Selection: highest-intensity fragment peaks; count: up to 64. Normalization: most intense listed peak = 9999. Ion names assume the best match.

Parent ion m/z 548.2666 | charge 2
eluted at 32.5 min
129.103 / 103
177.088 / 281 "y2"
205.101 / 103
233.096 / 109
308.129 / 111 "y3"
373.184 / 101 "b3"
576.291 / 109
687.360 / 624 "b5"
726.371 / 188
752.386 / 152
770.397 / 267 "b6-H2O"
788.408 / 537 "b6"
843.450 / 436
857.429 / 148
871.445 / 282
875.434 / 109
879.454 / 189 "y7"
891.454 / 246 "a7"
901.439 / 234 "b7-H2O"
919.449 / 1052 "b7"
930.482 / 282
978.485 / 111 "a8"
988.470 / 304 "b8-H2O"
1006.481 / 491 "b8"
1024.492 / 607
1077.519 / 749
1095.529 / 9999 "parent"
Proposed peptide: SERWKTMSA (99%)
PTMs: none | Molecular formula: C46H74N14O15S | Monoisotopic mass: 1094.5179 Da | Precursor mass error: +0.7 ppm | Cleavages seen: 6 of 8 | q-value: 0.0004

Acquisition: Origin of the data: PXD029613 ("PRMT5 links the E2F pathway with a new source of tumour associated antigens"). Sample from Homo sapiens. Sample conditions: strain: HCT116; material: colon cancer cells. Note that the peptides were measured with no protease digestion. Spectra from Orbitrap Fusion Lumos.